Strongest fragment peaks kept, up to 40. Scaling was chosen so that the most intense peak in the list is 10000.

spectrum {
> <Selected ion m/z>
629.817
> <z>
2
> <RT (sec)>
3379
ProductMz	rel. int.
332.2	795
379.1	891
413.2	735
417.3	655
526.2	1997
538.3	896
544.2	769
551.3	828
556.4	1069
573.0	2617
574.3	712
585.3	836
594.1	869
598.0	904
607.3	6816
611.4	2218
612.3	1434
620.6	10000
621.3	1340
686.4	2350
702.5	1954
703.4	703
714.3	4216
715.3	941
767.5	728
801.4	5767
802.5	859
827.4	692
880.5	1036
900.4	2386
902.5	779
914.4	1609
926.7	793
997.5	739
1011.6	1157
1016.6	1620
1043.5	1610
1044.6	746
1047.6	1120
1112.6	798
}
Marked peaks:
| m/z | ion |
|---|---|
| 379.1 | y3 |
| 686.4 | y6 |
| 801.4 | y7 |
| 900.4 | y8 |
| 1047.6 | y9 |
| 573.0 | y10^2+ |
| 767.5 | b7 |
| 880.5 | b8 |
| 1011.6 | b9 |
| 1112.6 | b10 |
| 620.6 | p-H2O^2+ |
| 802.5 | y7 isotope |
Likeliest peptide: (+57.02)-GPFVDGHLMTK
Probability correct: 70%

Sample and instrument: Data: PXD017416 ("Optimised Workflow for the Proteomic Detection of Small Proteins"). In terms of species, the sample is from Bacillus subtilis subsp. subtilis str. 168. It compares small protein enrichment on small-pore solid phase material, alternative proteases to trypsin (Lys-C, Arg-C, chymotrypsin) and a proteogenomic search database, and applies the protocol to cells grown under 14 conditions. Recorded for this sample: strain: 168 trp+; material: cells; extract: trypsin digest; method: LTQ Orbitrap Elite, CID. Protein digestion was performed with trypsin. The experiment used CID for fragmentation. Fragments were measured at unit resolution, so match them within 0.5 m/z.